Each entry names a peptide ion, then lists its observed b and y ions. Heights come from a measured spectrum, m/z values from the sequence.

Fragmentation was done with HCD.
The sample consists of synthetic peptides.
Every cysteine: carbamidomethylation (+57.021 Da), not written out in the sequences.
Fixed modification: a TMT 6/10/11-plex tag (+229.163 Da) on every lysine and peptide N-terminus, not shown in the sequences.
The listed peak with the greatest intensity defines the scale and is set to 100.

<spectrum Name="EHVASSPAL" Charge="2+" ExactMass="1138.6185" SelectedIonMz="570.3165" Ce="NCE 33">
<mz_values>132.102 203.139 300.192 333.692 359.213 377.208 387.224 420.724 469.251 496.272 504.769 595.340 666.377 753.409 840.441 1008.531</mz_values>
<intensity_values>3 7 100 32 4 11 14 26 7 30 34 24 40 28 51 4</intensity_values>
<ion>"y1" "y2" "y3" "b4(2+)" "b1" "b5(2+)" "y4" "b6(2+)" "b7(2+)" "b2" "b8(2+)" "b3" "b4" "b5" "b6" "b8"</ion>
</spectrum>

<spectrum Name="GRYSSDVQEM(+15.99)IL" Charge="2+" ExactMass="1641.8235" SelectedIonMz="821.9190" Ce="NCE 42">
<mz_values>132.102 245.186 287.192 443.293 448.227 497.761 561.791 626.312 699.830 780.420 895.447 994.516 1122.574 1251.617</mz_values>
<intensity_values>2 5 1 5 100 11 53 50 2 2 37 8 6 8</intensity_values>
<ion>"y1" "y2" "b1" "b2" "b6(2+)" "b7(2+)" "b8(2+)" "b9(2+)" "b10(2+)" "b5" "b6" "b7" "b8" "b9"</ion>
</spectrum>

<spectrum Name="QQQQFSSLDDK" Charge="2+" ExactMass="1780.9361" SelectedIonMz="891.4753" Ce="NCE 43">
<mz_values>358.229 376.276 486.287 491.303 606.330 614.346 719.414 742.405 806.446 889.473 893.478 976.505 1040.546 1063.537 1168.605 1291.648</mz_values>
<intensity_values>97 100 46 41 11 29 5 22 6 8 8 4 5 3 1 1</intensity_values>
<ion>"b1" "y1" "b2" "y2" "y3" "b3" "y4" "b4" "y5" "b5" "y6" "b6" "y7" "b7" "y8" "b9"</ion>
</spectrum>

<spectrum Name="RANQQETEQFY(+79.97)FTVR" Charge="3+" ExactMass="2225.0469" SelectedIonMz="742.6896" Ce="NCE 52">
<mz_values>175.119 193.639 274.187 286.179 350.209 375.235 386.271 414.238 457.308 478.759 522.303 529.283 571.351 593.804 657.834 699.410 765.333 827.469 956.511 1186.601</mz_values>
<intensity_values>100 16 22 21 17 16 17 21 10 19 16 9 35 17 4 21 5 5 5 6</intensity_values>
<ion>"y1" "b1(2+)" "y2" "b3(2+)" "b4(2+)" "y3" "b1" "b5(2+)" "b2" "b6(2+)" "y4" "b7(2+)" "b3" "b8(2+)" "b9(2+)" "b4" "y5" "b5" "b6" "b8"</ion>
</spectrum>

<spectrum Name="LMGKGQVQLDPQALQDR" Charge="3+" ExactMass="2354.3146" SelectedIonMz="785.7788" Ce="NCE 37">
<mz_values>175.119 290.146 343.254 418.204 444.791 473.301 474.295 531.289 537.331 586.865 602.326 650.894 707.436 730.384 764.950 827.437 877.505 942.464 945.596 1073.654 1172.723 1183.607 1282.675 1467.755</mz_values>
<intensity_values>35 4 18 3 3 5 8 5 22 9 5 12 2 3 16 100 1 2 1 3 1 2 1 1</intensity_values>
<ion>"y1" "y2" "b1" "y3" "b4(2+)" "b5(2+)" "b2" "y4" "b6(2+)" "b7(2+)" "y5" "b8(2+)" "b9(2+)" "y6" "b10(2+)" "y7" "b12(2+)" "y8" "b5" "b6" "b7" "y10" "y11" "y13"</ion>
</spectrum>

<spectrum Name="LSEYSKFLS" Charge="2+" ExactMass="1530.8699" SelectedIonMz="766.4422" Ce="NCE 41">
<mz_values>343.254 430.286 559.329 583.845 657.379 713.921 722.392 723.460 809.424 810.492 973.556 1102.598 1189.630</mz_values>
<intensity_values>61 35 100 42 27 10 49 21 42 24 24 10 24</intensity_values>
<ion>"b1" "b2" "b3" "b6(2+)" "b7(2+)" "b8(2+)" "b4" "y4" "b5" "y5" "y6" "y7" "y8"</ion>
</spectrum>

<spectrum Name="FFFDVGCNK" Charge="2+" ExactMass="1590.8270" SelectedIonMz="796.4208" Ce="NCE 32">
<mz_values>376.276 377.239 490.319 524.307 650.349 671.375 707.371 786.402 806.439 885.471 921.466 942.492 1068.535 1102.523 1215.603</mz_values>
<intensity_values>16 49 12 34 11 16 50 100 75 21 28 8 31 6 42</intensity_values>
<ion>"y1" "b1" "y2" "b2" "y3" "b3" "y4" "b4" "y5" "b5" "y6" "b6" "y7" "b7" "y8"</ion>
</spectrum>

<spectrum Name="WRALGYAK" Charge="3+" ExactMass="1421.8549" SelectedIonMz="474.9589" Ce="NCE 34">
<mz_values>224.160 286.679 305.692 322.198 376.276 378.740 407.250 416.250 447.313 488.782 504.314 524.300 572.351 610.376 667.398 780.482 813.493 851.519 976.557 1047.594</mz_values>
<intensity_values>4 25 6 11 60 5 10 9 100 10 5 8 2 26 50 8 2 6 3 2</intensity_values>
<ion>"y2(2+)" "b2(2+)" "y3(2+)" "b3(2+)" "y1" "b4(2+)" "b5(2+)" "b1" "y2" "b6(2+)" "y7(2+)" "b7(2+)" "b2" "y3" "y4" "y5" "b5" "y6" "b6" "b7"</ion>
</spectrum>

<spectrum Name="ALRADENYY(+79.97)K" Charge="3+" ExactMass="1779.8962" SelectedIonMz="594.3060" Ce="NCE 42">
<mz_values>285.700 301.207 321.218 376.276 378.732 391.688 414.291 443.253 500.275 570.393 581.806 619.305 641.430 703.321 756.457 782.369 885.499 896.412 999.542 1025.454 1162.605</mz_values>
<intensity_values>19 20 4 47 100 5 16 12 15 2 7 17 1 2 6 8 2 2 3 2 1</intensity_values>
<ion>"b3(2+)" "b1" "b4(2+)" "y1" "b5(2+)" "y3(2+)" "b2" "b6(2+)" "b7(2+)" "b3" "b8(2+)" "y2" "b4" "b9(2+)" "b5" "y3" "b6" "y4" "b7" "y5" "b8"</ion>
</spectrum>